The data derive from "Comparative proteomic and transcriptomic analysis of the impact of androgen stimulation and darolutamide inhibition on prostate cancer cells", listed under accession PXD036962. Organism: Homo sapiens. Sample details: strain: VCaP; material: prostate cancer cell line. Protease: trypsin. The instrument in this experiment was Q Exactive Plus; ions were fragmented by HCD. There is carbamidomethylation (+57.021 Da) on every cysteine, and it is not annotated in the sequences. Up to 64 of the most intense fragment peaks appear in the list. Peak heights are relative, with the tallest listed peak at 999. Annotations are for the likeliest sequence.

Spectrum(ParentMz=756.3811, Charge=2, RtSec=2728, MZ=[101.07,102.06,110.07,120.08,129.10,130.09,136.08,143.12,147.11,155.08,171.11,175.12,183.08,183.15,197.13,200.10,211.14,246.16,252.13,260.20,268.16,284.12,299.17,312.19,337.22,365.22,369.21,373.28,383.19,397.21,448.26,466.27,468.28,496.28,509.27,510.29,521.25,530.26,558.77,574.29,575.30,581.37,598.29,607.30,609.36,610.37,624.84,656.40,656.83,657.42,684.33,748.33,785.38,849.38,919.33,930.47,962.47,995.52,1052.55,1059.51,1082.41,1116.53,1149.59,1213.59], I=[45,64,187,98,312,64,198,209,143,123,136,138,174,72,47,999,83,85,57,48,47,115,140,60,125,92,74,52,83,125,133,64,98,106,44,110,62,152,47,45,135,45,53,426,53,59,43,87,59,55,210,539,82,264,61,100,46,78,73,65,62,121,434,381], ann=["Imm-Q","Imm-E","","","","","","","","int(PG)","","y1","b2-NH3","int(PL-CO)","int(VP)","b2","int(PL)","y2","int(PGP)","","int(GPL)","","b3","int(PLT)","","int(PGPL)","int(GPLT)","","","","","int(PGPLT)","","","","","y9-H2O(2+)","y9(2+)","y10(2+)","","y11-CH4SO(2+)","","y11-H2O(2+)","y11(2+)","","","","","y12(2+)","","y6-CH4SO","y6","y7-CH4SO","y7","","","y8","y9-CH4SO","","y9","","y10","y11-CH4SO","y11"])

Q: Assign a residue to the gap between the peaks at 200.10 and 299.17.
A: Difference 99.07, in line with valine (V) (residue mass 99.07).

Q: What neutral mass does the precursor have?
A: 1510.748 Da, i.e. (m/z − 1.00728) × 2.

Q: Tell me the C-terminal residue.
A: Arginine (R)

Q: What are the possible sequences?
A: AQVPGPLTPEM[Oxidation]EAR (prob. 99%)

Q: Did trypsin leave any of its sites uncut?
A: The peptide contains none.

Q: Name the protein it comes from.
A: tRNA endonuclease ANKZF1 (ANKZF1, Q9H8Y5), residues 600 to 613.